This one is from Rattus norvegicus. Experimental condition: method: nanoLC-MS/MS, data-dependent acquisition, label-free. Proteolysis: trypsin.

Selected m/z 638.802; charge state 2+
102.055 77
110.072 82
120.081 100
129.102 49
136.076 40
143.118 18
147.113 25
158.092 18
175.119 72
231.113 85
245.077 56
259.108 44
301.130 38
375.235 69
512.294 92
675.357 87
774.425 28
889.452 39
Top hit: (pyro)-QFEDVYHSLR [99%]
PTMs: cyclisation to pyroglutamate on the N-terminus
Formula: C58H81N15O18
Theoretical neutral mass: 1275.5884 Da
Explained intensity: 91%
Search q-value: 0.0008
Source protein: Arylacetamide deacetylase (Aadac, Q9QZH8)
Position in protein: 155-164
Protein's organism: Rattus norvegicus
Precursor neutral mass: 1275.589 Da
Order not fixed by the main ion series: Q1-F2, S8-L9
Ion assignments: {"120.081": "Imm-F", "512.294": "y4", "675.357": "y5", "231.113": "a2", "110.072": "Imm-H", "102.055": "Imm-E", "175.119": "y1", "375.235": "y3", "245.077": "internal-ED", "259.108": "b2", "136.076": "Imm-Y", "889.452": "y7", "301.130": "internal-YH", "774.425": "y6", "158.092": "y1-NH3"}